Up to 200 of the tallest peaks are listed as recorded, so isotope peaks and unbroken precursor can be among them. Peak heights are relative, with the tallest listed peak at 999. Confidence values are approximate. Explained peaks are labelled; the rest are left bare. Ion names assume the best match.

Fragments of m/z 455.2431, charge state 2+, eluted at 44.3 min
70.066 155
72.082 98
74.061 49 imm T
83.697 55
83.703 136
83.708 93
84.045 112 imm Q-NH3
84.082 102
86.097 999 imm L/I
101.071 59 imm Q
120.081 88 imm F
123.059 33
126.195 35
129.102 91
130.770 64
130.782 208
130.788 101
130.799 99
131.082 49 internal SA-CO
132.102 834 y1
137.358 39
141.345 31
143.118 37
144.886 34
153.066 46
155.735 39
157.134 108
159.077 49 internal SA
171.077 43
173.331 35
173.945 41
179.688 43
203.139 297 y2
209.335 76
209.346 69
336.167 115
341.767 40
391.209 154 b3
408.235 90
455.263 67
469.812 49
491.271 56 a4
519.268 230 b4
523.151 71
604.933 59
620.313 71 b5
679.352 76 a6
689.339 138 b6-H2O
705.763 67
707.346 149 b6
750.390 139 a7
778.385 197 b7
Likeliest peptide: RSFQTSAI [firm, 99%]
Mods: none
Chemical formula: C39H64N12O13
Calculated mass: 908.4716 Da
Source protein: ATP synthase F(0) complex subunit C2, mitochondrial (ATP5MC2, Q06055)
Location: 57-64
Precursor neutral mass: 908.472 Da

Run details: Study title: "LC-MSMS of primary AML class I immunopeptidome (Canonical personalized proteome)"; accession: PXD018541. The biological source of the sample is Homo sapiens. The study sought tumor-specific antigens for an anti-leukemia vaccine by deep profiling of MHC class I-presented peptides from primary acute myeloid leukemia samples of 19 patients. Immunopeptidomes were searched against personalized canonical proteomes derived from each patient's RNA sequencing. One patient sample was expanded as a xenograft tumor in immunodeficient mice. Note that the peptides were measured with no protease digestion. Analysis was carried out on Q Exactive HF.